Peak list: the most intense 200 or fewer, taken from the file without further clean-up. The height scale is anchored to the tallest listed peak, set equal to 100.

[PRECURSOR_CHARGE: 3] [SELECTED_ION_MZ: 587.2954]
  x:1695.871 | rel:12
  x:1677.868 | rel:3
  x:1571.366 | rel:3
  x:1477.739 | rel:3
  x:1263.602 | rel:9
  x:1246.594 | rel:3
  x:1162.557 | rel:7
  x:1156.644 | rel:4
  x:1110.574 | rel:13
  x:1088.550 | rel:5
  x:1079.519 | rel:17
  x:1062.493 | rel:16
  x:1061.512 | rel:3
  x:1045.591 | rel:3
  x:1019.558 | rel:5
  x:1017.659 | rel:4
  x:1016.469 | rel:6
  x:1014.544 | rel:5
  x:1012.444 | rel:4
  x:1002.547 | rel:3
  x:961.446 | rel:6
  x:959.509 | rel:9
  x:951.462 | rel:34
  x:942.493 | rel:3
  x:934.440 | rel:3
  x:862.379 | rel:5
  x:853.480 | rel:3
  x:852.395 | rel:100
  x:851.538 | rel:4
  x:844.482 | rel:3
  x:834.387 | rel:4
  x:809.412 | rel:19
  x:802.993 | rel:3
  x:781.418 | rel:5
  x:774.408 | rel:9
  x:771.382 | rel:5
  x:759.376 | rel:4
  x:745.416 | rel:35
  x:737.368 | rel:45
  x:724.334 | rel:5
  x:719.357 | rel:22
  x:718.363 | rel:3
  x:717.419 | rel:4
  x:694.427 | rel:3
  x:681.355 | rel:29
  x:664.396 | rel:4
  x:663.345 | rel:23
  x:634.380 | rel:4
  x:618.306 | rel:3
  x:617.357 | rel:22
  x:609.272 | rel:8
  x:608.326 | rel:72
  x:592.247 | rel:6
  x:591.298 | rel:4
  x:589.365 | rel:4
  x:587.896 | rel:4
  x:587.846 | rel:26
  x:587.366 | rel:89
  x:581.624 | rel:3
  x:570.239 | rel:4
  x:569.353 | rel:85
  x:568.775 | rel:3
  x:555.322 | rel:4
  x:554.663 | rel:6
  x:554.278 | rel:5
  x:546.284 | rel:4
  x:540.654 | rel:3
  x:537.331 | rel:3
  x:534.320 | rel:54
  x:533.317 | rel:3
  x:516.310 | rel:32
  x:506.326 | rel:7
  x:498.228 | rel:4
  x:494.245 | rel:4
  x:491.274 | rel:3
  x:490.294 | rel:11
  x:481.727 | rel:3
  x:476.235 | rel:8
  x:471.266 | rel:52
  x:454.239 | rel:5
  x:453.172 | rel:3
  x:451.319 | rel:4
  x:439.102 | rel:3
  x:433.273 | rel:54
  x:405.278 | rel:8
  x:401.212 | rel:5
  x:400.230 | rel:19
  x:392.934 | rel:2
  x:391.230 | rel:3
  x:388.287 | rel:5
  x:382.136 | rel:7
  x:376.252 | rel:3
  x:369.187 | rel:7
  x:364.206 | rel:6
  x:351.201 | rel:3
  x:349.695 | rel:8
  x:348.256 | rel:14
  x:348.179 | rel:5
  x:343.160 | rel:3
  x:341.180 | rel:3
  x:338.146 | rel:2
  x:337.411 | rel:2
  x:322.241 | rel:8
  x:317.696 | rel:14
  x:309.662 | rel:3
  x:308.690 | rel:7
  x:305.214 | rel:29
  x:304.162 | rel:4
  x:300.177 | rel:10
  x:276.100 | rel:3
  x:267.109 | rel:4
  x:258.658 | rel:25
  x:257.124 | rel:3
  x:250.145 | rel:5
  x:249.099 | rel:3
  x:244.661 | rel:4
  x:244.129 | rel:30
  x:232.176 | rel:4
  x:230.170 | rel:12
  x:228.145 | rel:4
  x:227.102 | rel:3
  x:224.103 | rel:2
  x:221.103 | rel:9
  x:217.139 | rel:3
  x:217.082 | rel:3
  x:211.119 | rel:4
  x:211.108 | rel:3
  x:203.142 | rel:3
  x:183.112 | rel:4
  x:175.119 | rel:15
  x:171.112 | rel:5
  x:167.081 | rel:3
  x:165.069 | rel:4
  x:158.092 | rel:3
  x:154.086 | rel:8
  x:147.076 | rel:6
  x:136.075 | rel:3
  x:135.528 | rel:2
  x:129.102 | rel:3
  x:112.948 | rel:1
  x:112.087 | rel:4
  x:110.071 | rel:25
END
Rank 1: (+304.21)-QTM(+15.99)QVDEHARPQ, probability 0.99
Mods: a TMTpro tag on the N-terminus and oxidation on M3
Precursor mass error: -0.0 ppm
Matched intensity: 57%
Cleavages seen: 11 of 11
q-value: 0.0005
Protein match: 3-ketoacyl-CoA thiolase, mitochondrial (Acaa2, Q8BWT1)
Protein's organism: Mus musculus
Observed mass: 1758.864 Da
Fragment annotation:
mz,ion
110.071,imm. H
112.087,imm. R-17
147.076,y1
227.102,y2-17
228.145,internal AR
244.129,y2
249.099,internal EH-18
267.109,internal EH
276.100,internal M(+15.99)Q
305.214,intact tag
338.146,internal EHA
343.160,internal QVD
369.187,y6^2
382.136,internal DEH
400.230,y3
405.278,a1
433.273,b1
453.172,internal DEHA
454.239,y4-17
471.266,y4
476.235,y8^2
494.245,internal EHAR
506.326,a2
516.310,b2-18
534.320,b2
581.624,prec-17^3
591.298,y5-17
608.326,y5
617.357,b3-64
663.345,b3-18
681.355,b3
719.357,y6-18
737.368,y6
745.416,b4-64
781.418,a4
809.412,b4
834.387,y7-18
844.482,b5-64
852.395,y7
934.440,y8-17
951.462,y8
959.509,b6-64
1061.512,y9-18
1062.493,y9-17
1079.519,y9
1088.550,b7-64
1162.557,y10-64
1263.602,y11-64

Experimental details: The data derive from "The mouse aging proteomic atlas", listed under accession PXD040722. Species sampled: Mus musculus. Sample details: strain: C57BL/6J; genotype: wild type; mixed in run: ages 6, 15, 24 and 30 months. Protein cleavage by trypsin. Instrument for these spectra: Orbitrap Fusion Lumos.